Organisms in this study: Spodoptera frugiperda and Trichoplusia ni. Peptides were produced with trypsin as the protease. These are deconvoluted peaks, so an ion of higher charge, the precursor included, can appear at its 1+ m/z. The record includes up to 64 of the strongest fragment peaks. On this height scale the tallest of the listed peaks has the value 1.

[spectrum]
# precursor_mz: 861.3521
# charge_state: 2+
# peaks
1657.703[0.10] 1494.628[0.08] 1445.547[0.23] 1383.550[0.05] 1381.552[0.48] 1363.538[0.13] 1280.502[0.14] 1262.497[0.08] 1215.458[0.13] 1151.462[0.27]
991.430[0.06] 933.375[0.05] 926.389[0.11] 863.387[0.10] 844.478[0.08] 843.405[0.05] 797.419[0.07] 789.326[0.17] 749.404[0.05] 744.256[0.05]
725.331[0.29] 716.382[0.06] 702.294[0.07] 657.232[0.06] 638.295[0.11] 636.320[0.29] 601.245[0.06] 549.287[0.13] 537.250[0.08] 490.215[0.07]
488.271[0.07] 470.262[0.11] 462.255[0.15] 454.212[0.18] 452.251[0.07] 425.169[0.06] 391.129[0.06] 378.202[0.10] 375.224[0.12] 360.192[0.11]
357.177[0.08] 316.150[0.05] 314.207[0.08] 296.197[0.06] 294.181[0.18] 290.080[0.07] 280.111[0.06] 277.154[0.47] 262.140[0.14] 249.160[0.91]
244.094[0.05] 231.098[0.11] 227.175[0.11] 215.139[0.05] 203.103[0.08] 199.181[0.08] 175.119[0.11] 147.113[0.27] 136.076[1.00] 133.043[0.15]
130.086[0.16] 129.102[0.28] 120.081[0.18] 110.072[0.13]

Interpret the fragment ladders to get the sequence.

Since the precursor at m/z 861.3521 has charge 2+, its neutral mass is 1720.690 Da.

y ions read from the C-terminal end; the starting point is water plus a proton (19.018):
y1 147.113: +128.095 = K
y2 294.181: +147.068 = F
y3 454.212: +160.031 = C(+57.02)
y4 601.245: +147.033 = M(+15.99)
y5 702.294: +101.049 = T
y6 789.326: +87.032 = S
y7 926.389: +137.063 = H
y9 1215.458: +289.069 = a gap that may be C(+57.02) + E (this step gives no order)
y11 1445.547: +230.089 = a gap that may be E + T, or M + V (this step gives no order)
From the last y ion to the intact peptide (MH+): 276.15 = a gap that may be L/I + Y (this step gives no order)

The b ladder begins at 1.007 (a proton) and is read from the N-terminus:
b2 277.154: +276.147 = a gap that may be L/I + Y (this step gives no order)
b3 378.202: +101.048 = T
b? 933.375: +555.173 = an unresolved gap

From b 378.202, y 1215.458 and the neutral mass: 129.04 = E

These singly charged ions give only part of the sequence: {276.147}TE{289.069}HSTM(ox)C(cam)FK.

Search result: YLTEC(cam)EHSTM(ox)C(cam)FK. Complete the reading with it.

Gap 276.147 -> YL (276.147)
Gap 289.069 -> C(cam)E (289.073)
Peptide mass: 1720.690 Da (calculated).

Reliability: 0.99
Matched peaks: Imm-H = 110.07; Imm-F = 120.08; y1-H2O+ = 129.10; y1-NH3+ = 130.09; Imm-C(cam) = 133.04; Imm-Y = 136.08; y1+ = 147.11; internal-TE-CO = 203.10; internal-LT = 215.14; internal-TE = 231.10; a2+ = 249.16; b2+ = 277.15; internal-EC(cam) = 290.08; y2+ = 294.18; b3-H2O+ = 360.19; b3+ = 378.20; internal-TEC(cam) = 391.13; y3+ = 454.21; y4-CH4SO+ = 537.25; y4+ = 601.25; y5-CH4SO+ = 638.30; y5+ = 702.29; y6-CH4SO+ = 725.33; y6+ = 789.33; y7+ = 926.39; b7+ = 933.38; y8-CH4SO+ = 991.43; y9-CH4SO+ = 1151.46; y9+ = 1215.46; y10-CH4SO+ = 1280.50; y11-CH4SO+ = 1381.55; y11+ = 1445.55; y12-CH4SO+ = 1494.63